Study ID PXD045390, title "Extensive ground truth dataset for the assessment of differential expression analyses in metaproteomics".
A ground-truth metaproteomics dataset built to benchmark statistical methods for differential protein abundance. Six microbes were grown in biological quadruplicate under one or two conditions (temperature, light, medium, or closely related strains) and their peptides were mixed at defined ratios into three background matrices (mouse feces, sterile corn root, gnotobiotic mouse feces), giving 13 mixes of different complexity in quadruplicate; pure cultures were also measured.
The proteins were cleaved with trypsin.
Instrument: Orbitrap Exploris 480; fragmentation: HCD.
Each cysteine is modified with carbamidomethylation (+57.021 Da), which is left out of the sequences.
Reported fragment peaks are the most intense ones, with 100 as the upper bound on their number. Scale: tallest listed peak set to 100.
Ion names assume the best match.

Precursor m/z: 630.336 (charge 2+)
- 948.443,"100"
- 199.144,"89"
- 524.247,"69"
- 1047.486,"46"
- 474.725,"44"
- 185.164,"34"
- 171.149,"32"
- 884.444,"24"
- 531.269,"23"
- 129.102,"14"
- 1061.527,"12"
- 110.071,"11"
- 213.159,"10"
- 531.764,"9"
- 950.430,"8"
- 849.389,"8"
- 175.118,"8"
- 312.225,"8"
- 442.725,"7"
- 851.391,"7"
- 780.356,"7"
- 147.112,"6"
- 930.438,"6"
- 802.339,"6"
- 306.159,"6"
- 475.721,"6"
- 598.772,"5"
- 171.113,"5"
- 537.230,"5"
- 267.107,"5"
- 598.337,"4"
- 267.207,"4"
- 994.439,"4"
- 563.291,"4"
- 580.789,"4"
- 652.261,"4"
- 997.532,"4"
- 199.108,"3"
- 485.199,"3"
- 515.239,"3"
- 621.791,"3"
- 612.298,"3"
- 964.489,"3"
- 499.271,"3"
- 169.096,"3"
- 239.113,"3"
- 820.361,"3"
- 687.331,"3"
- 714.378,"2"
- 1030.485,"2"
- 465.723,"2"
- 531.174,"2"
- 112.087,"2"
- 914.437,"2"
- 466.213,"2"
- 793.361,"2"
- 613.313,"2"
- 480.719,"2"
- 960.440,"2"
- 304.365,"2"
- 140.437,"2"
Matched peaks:
m/z 147.11: y1
m/z 537.23: y4
m/z 652.26: y5
m/z 780.36: y6
m/z 851.39: y7
m/z 948.44: y8
m/z 474.73: y8²⁺
m/z 1061.53: y9
m/z 531.27: y9²⁺
m/z 199.14: b2
m/z 312.23: b3
m/z 129.10: y1-H2O
m/z 884.44: y8-CH4SO
m/z 930.44: y8-H2O
m/z 442.73: y8-CH4SO²⁺
m/z 465.72: y8-H2O²⁺
m/z 466.21: y8-NH3²⁺
m/z 997.53: y9-CH4SO
m/z 499.27: y9-CH4SO²⁺
m/z 171.15: a2
m/z 598.34: precursor-CH4SO²⁺
m/z 169.10: PA internal
m/z 185.16: VI-CO internal
m/z 213.16: VI internal
ID: VVIPAKDM[Oxidation]QDK
Confidence: very strong
PTMs: oxidation on M8
Elemental formula: C54H94N14O18S
Calculated mass: 1258.6591 Da
Bond coverage: 7 of 10